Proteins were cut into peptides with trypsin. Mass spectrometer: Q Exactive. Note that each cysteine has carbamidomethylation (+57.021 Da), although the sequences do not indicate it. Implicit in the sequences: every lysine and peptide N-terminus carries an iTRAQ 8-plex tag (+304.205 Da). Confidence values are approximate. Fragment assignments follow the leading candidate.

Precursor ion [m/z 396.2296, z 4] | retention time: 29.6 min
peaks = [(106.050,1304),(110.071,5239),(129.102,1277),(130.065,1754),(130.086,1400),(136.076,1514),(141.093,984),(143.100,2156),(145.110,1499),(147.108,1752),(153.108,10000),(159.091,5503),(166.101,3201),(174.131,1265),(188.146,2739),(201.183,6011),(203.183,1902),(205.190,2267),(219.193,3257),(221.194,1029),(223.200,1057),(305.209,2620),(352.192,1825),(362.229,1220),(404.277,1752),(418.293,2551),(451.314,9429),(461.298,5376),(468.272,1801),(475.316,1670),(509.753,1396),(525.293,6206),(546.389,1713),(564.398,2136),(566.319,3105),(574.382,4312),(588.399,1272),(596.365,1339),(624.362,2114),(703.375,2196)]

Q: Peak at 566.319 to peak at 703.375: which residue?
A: Peak-to-peak difference 137.056; matches histidine (H), residue mass 137.059.

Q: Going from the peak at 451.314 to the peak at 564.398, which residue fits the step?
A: The difference is 113.084, which corresponds to leucine or isoleucine (L/I), residue mass 113.084.

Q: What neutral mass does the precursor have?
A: 1580.889 Da, which is the difference m/z − 1.00728 multiplied by 4.

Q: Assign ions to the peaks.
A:
m/z 451.314: y1+
m/z 564.398: y2+
m/z 566.319: b2+
m/z 703.375: b3+
m/z 352.192: b3++
m/z 509.753: b5++
m/z 546.389: y2-H2O+
m/z 110.071: imm. H
m/z 159.091: imm. W
m/z 305.209: tag ion

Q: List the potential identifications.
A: FNHWELK
Match confidence: fairly high, 95%

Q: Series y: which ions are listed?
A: y1 and y2.

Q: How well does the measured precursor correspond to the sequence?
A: Calculated m/z: 396.2304; error: -2.0 ppm.